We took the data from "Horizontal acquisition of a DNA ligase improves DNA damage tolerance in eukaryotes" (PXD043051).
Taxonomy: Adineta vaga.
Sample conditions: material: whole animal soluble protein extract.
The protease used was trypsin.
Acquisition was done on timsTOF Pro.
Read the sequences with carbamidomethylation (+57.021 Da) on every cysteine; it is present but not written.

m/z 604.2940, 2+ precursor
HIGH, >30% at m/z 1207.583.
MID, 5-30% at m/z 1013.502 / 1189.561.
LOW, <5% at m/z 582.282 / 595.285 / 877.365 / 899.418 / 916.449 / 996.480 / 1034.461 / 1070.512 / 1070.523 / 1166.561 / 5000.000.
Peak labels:
mz,ion
916.449,y7
1013.502,y8 +P
1070.523,y9 +G
877.365,b8
899.418,y7-NH3
996.480,y8-NH3
595.285,parent-H2O^2+
1207.583,parent
Best candidate: HGPPTEEERR (90%)
Mods: none
Bond coverage: 4 of 9
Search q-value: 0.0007
Order not fixed by the main ion series: P4-E8